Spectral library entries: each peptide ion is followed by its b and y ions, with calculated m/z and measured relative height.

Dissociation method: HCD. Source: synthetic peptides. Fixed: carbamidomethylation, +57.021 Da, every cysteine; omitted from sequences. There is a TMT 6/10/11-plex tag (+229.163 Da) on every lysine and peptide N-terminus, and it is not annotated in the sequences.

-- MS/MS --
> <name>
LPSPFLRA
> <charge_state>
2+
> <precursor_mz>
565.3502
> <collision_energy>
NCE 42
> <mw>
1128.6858
  m/z (Th)    rel_int      label
================================
   246.156         90         y2
   343.254        880         b1
   359.240         70         y3
   440.307         60         b2
   506.309         30         y4
   520.826         40       b7++
   527.339        630         b3
   603.361        210         y5
   690.393         90         y6
   771.460        360         b5
   787.446       1000         y7
   884.544         60         b6

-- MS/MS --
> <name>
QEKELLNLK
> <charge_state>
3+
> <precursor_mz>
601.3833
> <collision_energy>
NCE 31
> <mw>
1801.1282
  m/z (Th)    rel_int      label
================================
   358.229         33         b1
   376.276        200         y1
   422.768        100       b3++
   487.290        767       b4++
   489.360        167         y2
   543.832        800       b5++
   600.374       1000       b6++
   603.403        567         y3
   657.395        467       b7++
   658.439        300       y7++
   713.937        300       b8++
   716.487        367         y4
   722.961        367       y8++
   829.571        200         y5
   958.613         67         y6

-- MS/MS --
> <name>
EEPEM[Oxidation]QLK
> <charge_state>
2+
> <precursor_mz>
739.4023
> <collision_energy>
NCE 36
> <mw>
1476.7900
  m/z (Th)    rel_int      label
================================
   359.213        460         b1
   376.276        430         y1
   488.255       1000         b2
   489.360        200         y2
   495.778         40       y6++
   585.308         30         b3
   617.418        160         y3
   714.351        250         b4
   764.454         50         y4
   861.386         30         b5
   989.445         40         b6
   990.549        200         y6
  1102.529         60         b7
  1119.592         50         y7

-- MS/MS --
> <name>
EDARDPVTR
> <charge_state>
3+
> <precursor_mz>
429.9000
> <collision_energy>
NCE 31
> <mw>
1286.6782
  m/z (Th)    rel_int      label
================================
   175.119        180         y1
   236.648         30       y4++
   276.167         20         y2
   351.193         30       b4++
   359.213         20         b1
   375.235         10         y3
   407.730       1000       y7++
   408.706        190       b5++
   457.232         10       b6++
   465.244         10       y8++
   472.288        280         y4
   474.240        610         b2
   506.767         50       b7++
   545.277         20         b3
   557.291         40       b8++
   587.315         30         y5

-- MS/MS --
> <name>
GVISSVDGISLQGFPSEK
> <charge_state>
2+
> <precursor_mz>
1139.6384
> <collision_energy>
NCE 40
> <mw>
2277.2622
  m/z (Th)    rel_int      label
================================
   287.192        370         b1
   376.276        440         y1
   386.260        600         b2
   499.344        370         b3
   505.318        130         y2
   586.376        300         b4
   592.350         80         y3
   673.408        300         b5
   689.403       1000         y4
   772.477        130         b6
   836.472        120         y5
   887.504        470         b7
   893.493        240         y6
   944.525        370         b8
  1021.552         90         y7
  1057.609        190         b9
  1134.636         50         y8
  1144.641        160        b10
  1221.668        100         y9
  1257.725         40        b11
  1385.784         60        b12
  1391.773         80        y11
  1442.805         30        b13

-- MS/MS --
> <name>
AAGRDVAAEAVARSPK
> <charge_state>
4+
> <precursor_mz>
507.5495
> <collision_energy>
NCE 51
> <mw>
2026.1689
  m/z (Th)    rel_int      label
================================
   237.168        134       y2++
   293.187        155       b4++
   301.207        402         b1
   350.701        433       b5++
   372.244        381         b2
   376.276        670         y1
   394.253         31       y5++
   400.235        103       b6++
   429.266        299         b3
   435.753        247       b7++
   443.787         21       y6++
   471.272        412       b8++
   473.328        742         y2
   479.306         93       y7++
   535.793       1000       b9++
   543.827         31       y8++
   560.361        247         y3
   571.312        381      b10++
   579.346         52       y9++
   585.367         21         b4
   614.864         93      y10++
   620.846         82      b11++
   656.365         41      b12++
   700.394         41         b5
   799.462         41         b6
   870.500         41         b7
   941.537         41         b8
  1070.579        155         b9
  1141.616         62        b10

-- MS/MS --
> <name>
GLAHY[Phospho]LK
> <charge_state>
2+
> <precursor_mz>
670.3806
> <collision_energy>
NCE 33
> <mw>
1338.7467
  m/z (Th)    rel_int      label
================================
   287.192        380         b1
   376.276        780         y1
   400.276        940         b2
   435.228        140       y4++
   470.746        120       y5++
   471.313       1000         b3
   489.360        430         y2
   527.288         60       y6++
   608.372        470         b4
   732.389        450         y3
   851.401        330         b5
   869.448        730         y4
   940.485        570         y5
   964.485        270         b6
  1053.570         90         y6

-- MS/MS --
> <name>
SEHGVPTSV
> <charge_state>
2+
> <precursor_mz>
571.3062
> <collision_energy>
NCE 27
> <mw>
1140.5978
  m/z (Th)    rel_int      label
================================
   205.118         40         y2
   306.166         30         y3
   320.666         50       b4++
   370.200        180       b5++
   403.219        940         y4
   418.727         40       b6++
   446.245         20         b2
   469.251        150       b7++
   502.287         10         y5
   512.767        110       b8++
   559.309         10         y6
   583.304         60         b3
   640.325         70         b4
   739.394       1000         b5

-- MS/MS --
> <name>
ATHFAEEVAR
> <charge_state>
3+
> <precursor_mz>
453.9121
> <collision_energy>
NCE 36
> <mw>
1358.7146
  m/z (Th)    rel_int      label
================================
   175.119        281         y1
   246.156         85         y2
   270.161        659       b3++
   301.207        500         b1
   343.695        244       b4++
   345.224        207         y3
   379.213        122       b5++
   402.255        805         b2
   443.735        110       b6++
   474.267        342         y4
   508.256         85       b7++
   530.265         24       y9++
   539.314       1000         b3
   603.310        598         y5
   674.347        939         y6
   686.382         24         b4
   821.415        329         y7

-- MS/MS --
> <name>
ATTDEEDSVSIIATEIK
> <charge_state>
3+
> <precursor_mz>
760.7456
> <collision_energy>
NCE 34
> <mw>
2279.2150
  m/z (Th)    rel_int      label
================================
   376.276        860         y1
   489.360       1000         y2
   618.402        340         y3
   719.450        690         y4
   747.372        240         b5
   790.487        670         y5
   876.415        200         b6
   903.571        320         y6
   991.442        340         b7
  1078.474        290         b8
  1177.542        170         b9
  1264.574        150        b10

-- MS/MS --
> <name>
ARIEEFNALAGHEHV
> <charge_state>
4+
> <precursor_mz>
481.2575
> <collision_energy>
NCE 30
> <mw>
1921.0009
  m/z (Th)    rel_int      label
================================
   118.086         30         y1
   255.145        100         y2
   261.127         30       y4++
   289.638         40       y5++
   325.156         70       y6++
   350.221         10       b4++
   381.698         20       y7++
   384.188         40         y3
   414.742         90       b5++
   488.277        190       b6++
   513.614         10     b12+++
   521.247         30         y4
   545.298        830       b7++
   556.628         30     b13+++
   578.268        160         y5
   580.817       1000       b8++
   602.315         50     b14+++
   637.359        130       b9++
   649.305        320         y6
   672.877         20      b10++
   701.388         30      b11++
   762.389         30         y7
   834.439         20      b13++

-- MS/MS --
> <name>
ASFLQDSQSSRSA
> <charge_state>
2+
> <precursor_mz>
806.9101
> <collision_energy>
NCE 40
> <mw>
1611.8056
  m/z (Th)    rel_int      label
================================
   177.087         70         y2
   301.207        890         b1
   333.188         70         y3
   388.239        500         b2
   420.220        100         y4
   507.252         70         y5
   535.308        720         b3
   635.311         60         y6
   648.392        480         b4
   718.870         50      b11++
   722.343       1000         y7
   762.386         20      b12++
   776.450        190         b5
   837.370        100         y8
   891.477        400         b6
   965.428         80         y9
   978.509         80         b7
  1078.512        100        y10
  1106.568         50         b8
  1193.600         20         b9
  1225.581         50        y11
  1280.632         20        b10
  1312.613        120        y12

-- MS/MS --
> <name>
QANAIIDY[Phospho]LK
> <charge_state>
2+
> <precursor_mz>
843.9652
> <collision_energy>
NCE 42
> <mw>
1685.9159
  m/z (Th)    rel_int      label
================================
   358.229        980         b1
   376.276       1000         y1
   429.266        430         b2
   489.360        380         y2
   543.309        820         b3
   614.346        880         b4
   727.430        480         b5
   732.389        280         y3
   840.514        120         b6
   847.416        130         y4
   955.541        280         b7
   960.500        130         y5
  1073.584         50         y6
  1144.622         40         y7
  1198.571         40         b8
  1311.655         20         b9

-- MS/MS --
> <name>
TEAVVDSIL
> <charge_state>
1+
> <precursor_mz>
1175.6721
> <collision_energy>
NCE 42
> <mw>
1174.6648
  m/z (Th)    rel_int      label
================================
   331.218        280         b1
   460.260       1000         b2
   531.298        810         b3
   630.366        250         b4
   729.434         40         b5
   844.461        160         b6
   931.493         20         b7